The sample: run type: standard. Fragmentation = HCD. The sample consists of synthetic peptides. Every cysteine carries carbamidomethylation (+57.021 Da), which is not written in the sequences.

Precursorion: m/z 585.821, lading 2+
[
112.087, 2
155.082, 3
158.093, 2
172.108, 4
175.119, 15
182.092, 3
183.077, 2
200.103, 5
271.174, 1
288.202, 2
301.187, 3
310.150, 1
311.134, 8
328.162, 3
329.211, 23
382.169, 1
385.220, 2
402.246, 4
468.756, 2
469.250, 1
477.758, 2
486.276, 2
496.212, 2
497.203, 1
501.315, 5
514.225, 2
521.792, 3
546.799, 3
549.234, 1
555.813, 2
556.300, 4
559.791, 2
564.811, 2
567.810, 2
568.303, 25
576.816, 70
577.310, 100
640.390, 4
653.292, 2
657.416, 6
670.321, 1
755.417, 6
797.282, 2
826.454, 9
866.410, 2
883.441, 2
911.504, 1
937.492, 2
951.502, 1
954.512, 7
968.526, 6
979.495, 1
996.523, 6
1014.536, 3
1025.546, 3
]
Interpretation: QAQADRVNLR
Match probability: 99%
Modified residues: none
Calculated mass: 1169.6265 Da
Backbone bonds with an ion: 8 of 9
Interpreted peaks: 112.087 (imm. R-NH3), 158.093 (y(1)-NH3), 172.108 (a(2)), 175.119 (y(1)), 182.092 (b(2)-H2O), 183.077 (b(2)-NH3), 200.103 (b(2)), 271.174 (y(2)-NH3), 288.202 (y(2)), 310.150 (b(3)-H2O), 311.134 (b(3)-NH3), 328.162 (b(3)), 329.211 (y(5)^2), 382.169 (b(4)-NH3), 385.220 (y(3)-NH3), 402.246 (y(3)), 477.758 (y(8)-NH3^2), 486.276 (y(8)^2), 496.212 (b(5)-H2O), 497.203 (b(5)-NH3), 501.315 (y(4)), 514.225 (b(5)), 521.792 (y(9)^2), 576.816 (precursor-H2O^2), 577.310 (precursor-NH3^2), 640.390 (y(5)-NH3), 657.416 (y(5)), 670.321 (b(6)), 755.417 (y(6)-NH3), 826.454 (y(7)-NH3), 866.410 (b(8)-NH3), 883.441 (b(8)), 954.512 (y(8)-NH3), 968.526 (a(9)), 979.495 (b(9)-NH3), 996.523 (b(9)), 1025.546 (y(9)-NH3)